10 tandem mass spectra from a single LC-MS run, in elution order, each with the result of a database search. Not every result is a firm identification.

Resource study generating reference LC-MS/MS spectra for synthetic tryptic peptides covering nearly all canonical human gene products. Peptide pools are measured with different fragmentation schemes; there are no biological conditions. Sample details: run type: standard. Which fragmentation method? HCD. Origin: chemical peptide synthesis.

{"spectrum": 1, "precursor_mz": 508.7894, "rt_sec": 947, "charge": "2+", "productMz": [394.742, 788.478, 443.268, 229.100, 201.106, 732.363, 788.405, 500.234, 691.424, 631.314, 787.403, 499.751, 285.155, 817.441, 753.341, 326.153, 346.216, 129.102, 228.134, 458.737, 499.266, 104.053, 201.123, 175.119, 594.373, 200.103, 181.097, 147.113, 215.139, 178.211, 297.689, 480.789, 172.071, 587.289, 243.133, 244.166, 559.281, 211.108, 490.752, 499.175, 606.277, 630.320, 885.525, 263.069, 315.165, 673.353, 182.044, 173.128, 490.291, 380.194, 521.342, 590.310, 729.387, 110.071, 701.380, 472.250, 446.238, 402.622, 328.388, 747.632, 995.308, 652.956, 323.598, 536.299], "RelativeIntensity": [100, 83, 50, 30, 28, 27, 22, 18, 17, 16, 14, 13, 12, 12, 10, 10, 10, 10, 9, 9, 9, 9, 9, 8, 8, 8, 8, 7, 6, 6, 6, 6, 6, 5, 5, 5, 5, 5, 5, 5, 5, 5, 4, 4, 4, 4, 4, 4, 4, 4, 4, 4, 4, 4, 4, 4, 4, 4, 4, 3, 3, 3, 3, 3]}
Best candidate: MPPPPPKPR
Match confidence: high
Molecular formula: C47H77N13O10S | Monoisotopic mass: 1015.5637 Da | Backbone bonds with an ion: 5 of 8 | Precursor neutral mass: 1015.564 Da
Explained peaks: 394.74 y7++; 788.48 y7; 443.27 y8++; 229.10 b2; 201.11 a2; 691.42 y6; 326.15 b3; 346.22 y6++; 104.05 immonium M; 175.12 y1; 594.37 y5; 297.69 y5++; 885.53 y8

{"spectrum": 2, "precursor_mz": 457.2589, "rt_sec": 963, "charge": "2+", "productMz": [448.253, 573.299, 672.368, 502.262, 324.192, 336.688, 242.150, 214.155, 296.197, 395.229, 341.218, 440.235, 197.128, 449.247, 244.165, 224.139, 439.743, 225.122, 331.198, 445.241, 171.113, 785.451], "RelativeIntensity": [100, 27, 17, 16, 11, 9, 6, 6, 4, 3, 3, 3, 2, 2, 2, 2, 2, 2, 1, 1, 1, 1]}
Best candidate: QLVAGNSPK
Match confidence: high
Molecular formula: C39H68N12O13 | Monoisotopic mass: 912.5029 Da | Backbone bonds with an ion: 7 of 8 | Precursor neutral mass: 912.503 Da
Explained peaks: 448.25 p-H2O++; 573.30 y6; 672.37 y7; 502.26 y5; 324.19 b3-NH3; 336.69 y7++; 242.15 b2; 214.16 a2; 395.23 b4-NH3; 341.22 b3; 244.17 y2; 224.14 b2-H2O; 225.12 b2-NH3; 331.20 y3; 445.24 y4; 171.11 internal VA; 785.45 y8

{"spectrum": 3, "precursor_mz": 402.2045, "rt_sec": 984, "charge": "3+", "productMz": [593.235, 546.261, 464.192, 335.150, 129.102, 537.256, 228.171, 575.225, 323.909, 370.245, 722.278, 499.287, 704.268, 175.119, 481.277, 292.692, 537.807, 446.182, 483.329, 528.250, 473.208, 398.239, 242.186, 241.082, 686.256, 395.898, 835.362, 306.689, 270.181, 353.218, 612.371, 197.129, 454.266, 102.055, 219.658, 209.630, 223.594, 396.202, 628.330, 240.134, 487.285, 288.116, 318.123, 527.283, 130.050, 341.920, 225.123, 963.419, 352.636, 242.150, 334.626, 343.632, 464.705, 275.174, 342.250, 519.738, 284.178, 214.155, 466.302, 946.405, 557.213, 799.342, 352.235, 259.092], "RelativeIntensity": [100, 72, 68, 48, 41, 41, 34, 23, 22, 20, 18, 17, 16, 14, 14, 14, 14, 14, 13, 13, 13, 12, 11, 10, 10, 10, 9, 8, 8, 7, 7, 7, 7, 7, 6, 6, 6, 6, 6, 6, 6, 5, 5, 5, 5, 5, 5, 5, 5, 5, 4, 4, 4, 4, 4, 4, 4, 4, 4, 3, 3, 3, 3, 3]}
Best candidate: LKQLEEEC[+57.0215]R
Match confidence: high
Molecular formula: C49H85N15O18S | Monoisotopic mass: 1203.5918 Da | Backbone bonds with an ion: 8 of 8 | Precursor neutral mass: 1203.592 Da
Explained peaks: 593.24 y4; 546.26 y8++; 464.19 y3; 335.15 y2; 537.26 y8-H2O++; 575.23 y4-H2O; 370.25 b3; 722.28 y5; 499.29 internal KQLE; 704.27 y5-H2O; 175.12 y1; 446.18 y3-H2O; 483.33 b4; 473.21 y7-H2O++; 242.19 b2; 241.08 internal EE-H2O; 835.36 y6; 306.69 b5++; 353.22 b3-NH3; 612.37 b5; 102.06 immonium E; 223.59 y3-H2O++; 396.20 p-H2O+++; 288.12 y4-H2O++; 318.12 y2-NH3; 963.42 y7; 352.64 y5-H2O++; 242.15 internal QL; 342.25 a3; 214.16 internal QL-CO; 466.30 b4-NH3; 352.24 b3-H2O; 259.09 internal EE

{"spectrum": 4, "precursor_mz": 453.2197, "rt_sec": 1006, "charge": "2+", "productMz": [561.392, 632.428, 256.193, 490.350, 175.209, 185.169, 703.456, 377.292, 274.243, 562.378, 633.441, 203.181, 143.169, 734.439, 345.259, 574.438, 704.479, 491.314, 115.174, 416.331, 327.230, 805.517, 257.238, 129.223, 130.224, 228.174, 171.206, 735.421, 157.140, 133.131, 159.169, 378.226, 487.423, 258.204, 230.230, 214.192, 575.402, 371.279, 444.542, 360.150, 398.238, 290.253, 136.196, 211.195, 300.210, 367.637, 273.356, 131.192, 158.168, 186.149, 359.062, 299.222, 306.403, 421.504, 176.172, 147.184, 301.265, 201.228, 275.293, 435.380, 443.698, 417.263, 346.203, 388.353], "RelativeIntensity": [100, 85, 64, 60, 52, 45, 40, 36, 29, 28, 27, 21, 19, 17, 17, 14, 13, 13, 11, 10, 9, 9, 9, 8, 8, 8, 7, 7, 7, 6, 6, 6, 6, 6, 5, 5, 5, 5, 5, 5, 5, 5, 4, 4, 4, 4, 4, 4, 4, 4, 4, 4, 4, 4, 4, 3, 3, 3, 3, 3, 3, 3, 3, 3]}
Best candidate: DSAAALSDR
Match confidence: low
Precursor neutral mass: 904.425 Da
Explained peaks: 360.15 y3-NH3

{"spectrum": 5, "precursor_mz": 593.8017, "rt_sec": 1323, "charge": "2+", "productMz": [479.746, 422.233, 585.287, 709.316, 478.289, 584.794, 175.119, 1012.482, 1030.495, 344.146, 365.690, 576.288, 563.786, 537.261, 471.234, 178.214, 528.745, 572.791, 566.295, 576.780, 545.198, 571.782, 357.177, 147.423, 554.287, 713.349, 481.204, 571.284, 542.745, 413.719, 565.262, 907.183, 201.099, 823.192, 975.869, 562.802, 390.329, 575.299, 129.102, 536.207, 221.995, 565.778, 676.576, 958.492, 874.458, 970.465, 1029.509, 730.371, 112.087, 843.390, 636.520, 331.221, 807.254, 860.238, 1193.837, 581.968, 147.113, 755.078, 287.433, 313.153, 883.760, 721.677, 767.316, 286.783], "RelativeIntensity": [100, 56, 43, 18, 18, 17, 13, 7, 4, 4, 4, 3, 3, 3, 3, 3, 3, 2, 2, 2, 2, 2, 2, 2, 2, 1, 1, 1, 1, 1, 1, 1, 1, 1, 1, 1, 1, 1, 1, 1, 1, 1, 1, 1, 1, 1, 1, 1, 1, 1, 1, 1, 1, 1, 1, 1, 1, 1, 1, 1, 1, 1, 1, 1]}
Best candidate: IDDLHDFRR
Match confidence: high
Molecular formula: C51H79N17O16 | Monoisotopic mass: 1185.5891 Da | Backbone bonds with an ion: 7 of 8 | Precursor neutral mass: 1185.589 Da
Explained peaks: 479.75 y7++; 422.23 y6++; 585.29 p-NH3++; 709.32 b6; 478.29 y3; 584.79 p-H2O++; 175.12 y1; 1012.48 b8; 344.15 b3; 365.69 y5++; 537.26 y8++; 471.23 y7-NH3++; 528.75 y8-NH3++; 357.18 y5-NH3++; 713.35 y5-NH3; 481.20 internal DDLH; 413.72 y6-NH3++; 575.30 y4-H2O; 958.49 y7; 730.37 y5; 112.09 immonium R-NH3; 331.22 y2

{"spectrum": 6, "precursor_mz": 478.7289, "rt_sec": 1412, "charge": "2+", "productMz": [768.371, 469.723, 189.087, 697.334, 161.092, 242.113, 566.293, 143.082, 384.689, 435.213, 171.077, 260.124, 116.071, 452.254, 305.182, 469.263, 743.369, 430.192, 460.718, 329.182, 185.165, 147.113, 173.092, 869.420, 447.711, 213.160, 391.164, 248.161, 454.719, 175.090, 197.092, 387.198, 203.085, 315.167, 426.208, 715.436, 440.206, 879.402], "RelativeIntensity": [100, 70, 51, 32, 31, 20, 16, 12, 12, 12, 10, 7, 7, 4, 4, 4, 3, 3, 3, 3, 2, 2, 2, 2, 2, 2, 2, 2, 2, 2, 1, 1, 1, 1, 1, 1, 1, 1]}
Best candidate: STAMNFGTK
Match confidence: high
Molecular formula: C40H65N11O14S | Monoisotopic mass: 955.4433 Da | Backbone bonds with an ion: 8 of 8 | Precursor neutral mass: 955.443 Da
Explained peaks: 768.37 y7; 469.72 p-H2O++; 189.09 b2; 697.33 y6; 161.09 a2; 242.11 b3-H2O; 566.29 y5; 384.69 y7++; 435.21 y8++; 171.08 b2-H2O; 260.12 b3; 452.25 y4; 305.18 y3; 147.11 y1; 173.09 internal TA; 869.42 y8; 391.16 b4; 248.16 y2; 175.09 internal AM-CO; 203.09 internal AM; 426.21 y8-H2O++

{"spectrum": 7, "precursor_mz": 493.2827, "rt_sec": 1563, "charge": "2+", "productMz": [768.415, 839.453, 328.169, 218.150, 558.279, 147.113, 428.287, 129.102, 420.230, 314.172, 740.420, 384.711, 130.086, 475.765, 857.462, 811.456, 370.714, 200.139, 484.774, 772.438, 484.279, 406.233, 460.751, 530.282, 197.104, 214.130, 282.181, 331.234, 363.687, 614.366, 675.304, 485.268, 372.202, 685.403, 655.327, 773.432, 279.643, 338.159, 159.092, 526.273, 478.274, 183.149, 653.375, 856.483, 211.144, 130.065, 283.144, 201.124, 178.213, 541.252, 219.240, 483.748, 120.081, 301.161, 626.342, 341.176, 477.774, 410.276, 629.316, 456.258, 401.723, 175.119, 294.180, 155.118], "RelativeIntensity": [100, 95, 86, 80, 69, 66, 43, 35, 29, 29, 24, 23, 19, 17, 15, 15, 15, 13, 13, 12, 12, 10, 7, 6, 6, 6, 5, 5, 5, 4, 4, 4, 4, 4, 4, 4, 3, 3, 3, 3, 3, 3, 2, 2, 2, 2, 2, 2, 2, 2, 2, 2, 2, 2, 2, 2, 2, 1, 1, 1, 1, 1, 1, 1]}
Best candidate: GRSAWPLAK
Match confidence: high
Molecular formula: C45H72N14O11 | Monoisotopic mass: 984.5505 Da | Backbone bonds with an ion: 7 of 8 | Precursor neutral mass: 984.551 Da
Explained peaks: 768.42 b7; 839.45 b8; 328.17 b6++; 218.15 y2; 558.28 b5; 147.11 y1; 428.29 y4; 129.10 y1-H2O; 420.23 b8++; 740.42 a7; 384.71 b7++; 130.09 y1-NH3; 811.46 a8; 200.14 y2-H2O; 484.77 p-NH3++; 772.44 y7; 484.28 p-H2O++; 530.28 a5; 197.10 b2-NH3; 214.13 b2; 282.18 internal PLA; 331.23 y3; 614.37 y5; 372.20 b4; 685.40 y6; 655.33 b6; 279.64 b5++; 159.09 immonium W; 183.15 internal PL-CO; 211.14 internal PL; 201.12 y2-NH3; 541.25 b5-NH3; 301.16 b3; 410.28 y4-H2O; 456.26 y8-NH3++

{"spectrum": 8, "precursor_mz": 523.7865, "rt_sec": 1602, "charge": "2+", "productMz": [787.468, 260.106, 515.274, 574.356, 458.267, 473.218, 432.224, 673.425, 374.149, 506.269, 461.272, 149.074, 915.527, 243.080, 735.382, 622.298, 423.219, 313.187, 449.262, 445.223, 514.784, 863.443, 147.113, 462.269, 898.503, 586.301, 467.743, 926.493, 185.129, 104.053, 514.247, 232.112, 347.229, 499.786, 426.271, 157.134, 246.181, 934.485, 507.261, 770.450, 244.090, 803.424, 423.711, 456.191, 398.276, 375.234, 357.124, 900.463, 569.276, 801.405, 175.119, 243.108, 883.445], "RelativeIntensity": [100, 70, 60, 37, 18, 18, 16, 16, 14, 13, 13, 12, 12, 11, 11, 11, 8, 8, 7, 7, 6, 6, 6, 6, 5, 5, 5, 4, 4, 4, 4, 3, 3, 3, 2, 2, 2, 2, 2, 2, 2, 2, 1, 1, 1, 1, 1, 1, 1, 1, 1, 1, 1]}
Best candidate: MQNVINTVK
Match confidence: high
Molecular formula: C44H79N13O14S | Monoisotopic mass: 1045.5590 Da | Backbone bonds with an ion: 8 of 8 | Precursor neutral mass: 1045.558 Da
Explained peaks: 787.47 y7; 260.11 b2; 515.27 p-NH3++; 574.36 y5; 458.27 y8++; 473.22 b4; 673.43 y6; 374.15 b3; 461.27 y4; 915.53 y8; 243.08 b2-NH3; 449.26 y8-H2O++; 445.22 a4; 514.78 p-H2O++; 147.11 y1; 898.50 y8-NH3; 586.30 b5; 104.05 immonium M; 232.11 a2; 347.23 y3; 246.18 y2; 456.19 b4-NH3; 357.12 b3-NH3; 900.46 b8; 569.28 b5-NH3; 243.11 internal QN
Apparently also in the isolation window: LAQIC[+57.0215]SSIR (2+, m/z 524.28): 175.12 y1; 185.13 b2; 313.19 b3; 375.23 y3; 426.27 b4; 462.27 y4; 622.30 y5; 735.38 y6; 863.44 y7

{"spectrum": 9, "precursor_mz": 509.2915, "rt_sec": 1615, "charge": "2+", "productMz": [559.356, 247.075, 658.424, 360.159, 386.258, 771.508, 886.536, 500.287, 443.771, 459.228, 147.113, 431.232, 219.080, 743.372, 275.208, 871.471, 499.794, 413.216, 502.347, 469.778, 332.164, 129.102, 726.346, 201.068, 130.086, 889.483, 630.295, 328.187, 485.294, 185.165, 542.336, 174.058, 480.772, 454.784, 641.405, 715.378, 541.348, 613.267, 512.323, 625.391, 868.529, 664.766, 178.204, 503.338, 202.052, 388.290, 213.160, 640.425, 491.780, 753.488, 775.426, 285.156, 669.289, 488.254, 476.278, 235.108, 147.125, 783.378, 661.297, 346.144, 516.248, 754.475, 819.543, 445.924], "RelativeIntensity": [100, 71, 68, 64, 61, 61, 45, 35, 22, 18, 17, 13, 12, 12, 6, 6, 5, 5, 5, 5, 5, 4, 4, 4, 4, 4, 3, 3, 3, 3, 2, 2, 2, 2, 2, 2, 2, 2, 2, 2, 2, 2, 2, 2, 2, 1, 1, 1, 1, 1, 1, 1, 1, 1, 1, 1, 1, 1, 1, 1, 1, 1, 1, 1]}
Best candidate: MDLVGNIKK
Match confidence: high
Molecular formula: C44H80N12O13S | Monoisotopic mass: 1016.5689 Da | Backbone bonds with an ion: 8 of 8 | Precursor neutral mass: 1016.568 Da
Explained peaks: 559.36 y5; 247.08 b2; 658.42 y6; 360.16 b3; 386.26 y7++; 771.51 y7; 886.54 y8; 500.29 p-H2O++; 443.77 y8++; 459.23 b4; 147.11 y1; 431.23 a4; 219.08 a2; 743.37 b7; 275.21 y2; 871.47 b8; 332.16 a3; 129.10 y1-H2O; 726.35 b7-NH3; 130.09 y1-NH3; 630.30 b6; 328.19 internal DLV; 185.17 internal LV-CO; 715.38 a7; 613.27 b6-NH3; 868.53 y8-H2O; 388.29 y3; 213.16 internal LV; 285.16 internal GNI; 488.25 a5; 516.25 b5; 754.48 y7-NH3

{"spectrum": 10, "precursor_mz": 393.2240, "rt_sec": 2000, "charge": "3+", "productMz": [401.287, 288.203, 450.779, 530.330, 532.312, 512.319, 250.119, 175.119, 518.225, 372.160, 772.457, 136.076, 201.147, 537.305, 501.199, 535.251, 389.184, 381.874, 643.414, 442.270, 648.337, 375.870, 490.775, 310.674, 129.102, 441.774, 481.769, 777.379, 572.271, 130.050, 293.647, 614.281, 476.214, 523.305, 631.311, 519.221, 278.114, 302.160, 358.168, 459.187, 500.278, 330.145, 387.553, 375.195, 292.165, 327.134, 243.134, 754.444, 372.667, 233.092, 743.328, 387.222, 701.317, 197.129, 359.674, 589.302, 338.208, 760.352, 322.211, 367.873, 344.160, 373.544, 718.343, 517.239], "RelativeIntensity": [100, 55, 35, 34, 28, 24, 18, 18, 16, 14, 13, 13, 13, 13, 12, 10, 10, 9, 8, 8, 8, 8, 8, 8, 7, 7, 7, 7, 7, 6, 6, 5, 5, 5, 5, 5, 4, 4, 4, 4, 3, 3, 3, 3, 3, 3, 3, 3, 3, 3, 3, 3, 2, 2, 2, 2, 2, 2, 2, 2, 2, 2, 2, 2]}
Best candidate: NYKELELLR
Match confidence: high
Molecular formula: C53H88N14O16 | Monoisotopic mass: 1176.6503 Da | Backbone bonds with an ion: 8 of 8 | Precursor neutral mass: 1176.650 Da
Explained peaks: 401.29 y3; 288.20 y2; 450.78 y7++; 530.33 y4; 532.31 y8++; 512.32 y4-H2O; 250.12 a2; 175.12 y1; 518.23 b4-NH3; 772.46 y6; 136.08 immonium Y; 201.15 y3++; 535.25 b4; 389.18 b3-NH3; 643.41 y5; 442.27 y7-NH3++; 648.34 b5; 441.77 y7-H2O++; 777.38 b6; 523.31 y8-H2O++; 631.31 b5-NH3; 278.11 b2; 387.55 p-NH3+++; 292.17 internal YK; 243.13 internal EL; 754.44 y6-H2O; 387.22 p-H2O+++; 760.35 b6-NH3; 322.21 y5++; 517.24 b4-H2O